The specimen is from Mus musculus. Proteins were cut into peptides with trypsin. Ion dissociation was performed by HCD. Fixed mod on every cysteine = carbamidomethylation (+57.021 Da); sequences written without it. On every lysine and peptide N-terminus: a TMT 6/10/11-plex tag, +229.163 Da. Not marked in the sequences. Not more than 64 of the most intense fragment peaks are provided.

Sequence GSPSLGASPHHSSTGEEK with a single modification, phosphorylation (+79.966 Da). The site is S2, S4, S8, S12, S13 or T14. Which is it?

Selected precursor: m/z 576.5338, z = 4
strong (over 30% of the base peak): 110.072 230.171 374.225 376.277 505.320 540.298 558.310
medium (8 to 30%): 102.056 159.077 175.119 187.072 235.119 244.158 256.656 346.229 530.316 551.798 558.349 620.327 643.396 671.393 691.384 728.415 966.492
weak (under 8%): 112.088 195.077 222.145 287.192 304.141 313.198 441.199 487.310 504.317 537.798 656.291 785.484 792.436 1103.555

The evidence from b4 at 558.310, b5 at 671.393 and b6 at 728.415 fits S8 and not S4. The assignment to S8 agrees with y7 at 966.492 and y8 at 1103.555, while the assignment to S12 does not. S8 accounts for y7 at 966.492 and y8 at 1103.555, which S13 cannot do. The site of modification is S8; the peptide is GSPSLGAS(ph)PHHSSTGEEK.

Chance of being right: 99%
Annotated peaks:
376.277 y1
505.320 y2
691.384 y4
792.436 y5
966.492 y7
1103.555 y8
287.192 b1
374.225 b2
558.310 b4
671.393 b5
728.415 b6
487.310 y2-H2O
244.158 y2-H2O^2
540.298 b4-H2O
551.798 b10-H3PO4^2
620.327 b11-H3PO4^2
346.229 a2
530.316 a4
643.396 a5
159.077 int. TG
187.072 int. GE
235.119 int. PH
102.056 E immonium
110.072 H immonium
230.171 whole tag